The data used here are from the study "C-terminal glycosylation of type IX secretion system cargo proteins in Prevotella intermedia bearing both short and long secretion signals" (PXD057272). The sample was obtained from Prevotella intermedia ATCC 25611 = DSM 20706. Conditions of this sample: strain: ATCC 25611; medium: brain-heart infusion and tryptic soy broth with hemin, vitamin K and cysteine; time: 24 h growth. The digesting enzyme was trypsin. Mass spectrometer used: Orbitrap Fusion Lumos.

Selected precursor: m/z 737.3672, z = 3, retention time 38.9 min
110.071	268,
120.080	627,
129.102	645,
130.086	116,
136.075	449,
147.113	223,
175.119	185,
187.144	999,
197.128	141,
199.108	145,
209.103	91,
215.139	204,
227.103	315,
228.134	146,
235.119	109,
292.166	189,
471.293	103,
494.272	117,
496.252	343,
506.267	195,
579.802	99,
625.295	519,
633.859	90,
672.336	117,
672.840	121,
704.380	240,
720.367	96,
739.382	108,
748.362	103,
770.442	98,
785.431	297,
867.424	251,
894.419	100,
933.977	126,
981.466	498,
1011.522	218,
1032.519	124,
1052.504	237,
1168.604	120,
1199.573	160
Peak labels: {"175.119": "y1", "496.252": "y4", "625.295": "y5", "867.424": "y7", "981.466": "y8", "1052.504": "y9", "1199.573": "y10", "785.431": "b7", "1011.522": "b9", "506.267": "b9 2+", "579.802": "b10 2+", "672.336": "b12 2+", "720.367": "y6-H2O", "187.144": "internal TL-CO", "197.128": "internal TL-H2O", "199.108": "internal PE-CO", "215.139": "internal TL", "227.103": "internal PE", "110.071": "imm H", "120.080": "imm F", "136.075": "imm Y", "672.840": "b12 2+ isotope"}
Suggested sequence: KFH[Oxidation]ATLAPEFANELETYGR
Assignment confidence: very low
Neutral mass: 2209.080 Da